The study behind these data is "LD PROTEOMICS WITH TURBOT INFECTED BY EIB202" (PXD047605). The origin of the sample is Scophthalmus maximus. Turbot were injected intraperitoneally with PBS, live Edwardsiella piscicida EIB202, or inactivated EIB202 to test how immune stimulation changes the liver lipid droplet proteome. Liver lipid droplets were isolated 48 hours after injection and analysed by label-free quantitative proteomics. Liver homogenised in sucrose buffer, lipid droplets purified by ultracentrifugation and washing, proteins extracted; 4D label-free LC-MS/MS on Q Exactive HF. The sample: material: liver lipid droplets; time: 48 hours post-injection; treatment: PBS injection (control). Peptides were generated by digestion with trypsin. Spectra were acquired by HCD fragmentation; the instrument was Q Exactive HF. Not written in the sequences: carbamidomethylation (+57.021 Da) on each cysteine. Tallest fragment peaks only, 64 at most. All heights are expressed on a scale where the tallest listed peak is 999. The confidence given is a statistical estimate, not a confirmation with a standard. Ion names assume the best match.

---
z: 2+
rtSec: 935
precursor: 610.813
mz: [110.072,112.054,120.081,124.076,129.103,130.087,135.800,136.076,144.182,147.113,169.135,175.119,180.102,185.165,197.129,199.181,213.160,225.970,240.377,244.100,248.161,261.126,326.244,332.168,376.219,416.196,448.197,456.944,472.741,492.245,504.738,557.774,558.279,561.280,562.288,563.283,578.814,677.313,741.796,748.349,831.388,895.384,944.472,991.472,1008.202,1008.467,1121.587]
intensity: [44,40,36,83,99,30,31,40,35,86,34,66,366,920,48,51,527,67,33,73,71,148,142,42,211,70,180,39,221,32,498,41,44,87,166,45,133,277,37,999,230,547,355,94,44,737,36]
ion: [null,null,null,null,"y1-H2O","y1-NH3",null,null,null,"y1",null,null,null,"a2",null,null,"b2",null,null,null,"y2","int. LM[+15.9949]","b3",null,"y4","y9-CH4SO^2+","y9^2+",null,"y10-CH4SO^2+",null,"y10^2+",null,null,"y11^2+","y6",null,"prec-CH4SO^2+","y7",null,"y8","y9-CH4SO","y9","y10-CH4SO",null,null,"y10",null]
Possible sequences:
1. VILM[+15.9949]ADADGATK (prob. 99%)
Modified residues: oxidation on M4 | Matched intensity: 82% | Bond coverage: 9 of 11 | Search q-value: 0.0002 | Measured neutral mass: 1219.611 Da | Stretches of unproven order: A7-D8, G9-A10